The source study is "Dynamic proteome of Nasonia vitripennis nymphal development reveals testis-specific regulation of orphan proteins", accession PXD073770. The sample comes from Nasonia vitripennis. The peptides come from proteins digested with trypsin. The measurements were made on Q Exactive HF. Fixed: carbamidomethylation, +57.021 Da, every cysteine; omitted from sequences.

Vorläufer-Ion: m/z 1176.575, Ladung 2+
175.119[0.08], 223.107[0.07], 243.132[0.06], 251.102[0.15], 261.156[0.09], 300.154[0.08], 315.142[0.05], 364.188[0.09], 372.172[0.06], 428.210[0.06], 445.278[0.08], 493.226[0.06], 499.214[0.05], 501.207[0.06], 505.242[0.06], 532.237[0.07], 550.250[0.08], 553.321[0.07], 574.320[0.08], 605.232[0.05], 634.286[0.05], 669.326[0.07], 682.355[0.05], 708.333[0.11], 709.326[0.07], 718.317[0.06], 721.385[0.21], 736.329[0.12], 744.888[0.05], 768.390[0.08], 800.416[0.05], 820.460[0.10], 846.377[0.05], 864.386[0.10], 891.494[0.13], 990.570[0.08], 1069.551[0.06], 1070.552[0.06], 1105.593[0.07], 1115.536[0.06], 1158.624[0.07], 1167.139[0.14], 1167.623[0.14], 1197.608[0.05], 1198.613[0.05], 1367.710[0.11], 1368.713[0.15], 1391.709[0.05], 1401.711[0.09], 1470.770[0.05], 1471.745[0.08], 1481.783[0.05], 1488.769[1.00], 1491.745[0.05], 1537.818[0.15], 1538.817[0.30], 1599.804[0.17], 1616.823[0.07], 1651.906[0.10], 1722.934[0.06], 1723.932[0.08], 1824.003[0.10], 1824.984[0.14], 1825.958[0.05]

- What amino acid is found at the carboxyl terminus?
  K, lysine.

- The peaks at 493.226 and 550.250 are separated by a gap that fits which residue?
  A difference of 57.024 is observed; it matches glycine (G), residue mass 57.021.

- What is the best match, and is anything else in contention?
  SYIEGWQPSQADVAVFEALNK (near certain, 99%)

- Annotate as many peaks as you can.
  - y2, 261.156
- y4, 445.278
- y5, 574.320
- y6, 721.385
- y7, 820.460
- y8, 891.494
- y9, 990.570
- y10, 1105.593
- y13, 1391.709
- y14, 1488.769
- y14²⁺, 744.888
- y15, 1616.823
- b2, 251.102
- b3, 364.188
- b4, 493.226
- b5, 550.250
- b6, 736.329
- b7, 864.386
- y11-H2O, 1158.624
- y14-H2O, 1470.770
- y14-NH3, 1471.745
- y15-NH3, 1599.804
- y15-NH3²⁺, 800.416
- b5-H2O, 532.237
- b6-H2O, 718.317
- b7-H2O, 846.377
- a2, 223.107
- a6, 708.333
- int(IE), 243.132
- int(IEG), 300.154
- int(WQ), 315.142
- int(EALN), 428.210
- int(PSQAD), 499.214
- int(EGWQ), 501.207

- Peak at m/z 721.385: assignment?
  For m/z 721.385, the assignment is y6: the last 6 residues (FEALNK), charge 1+.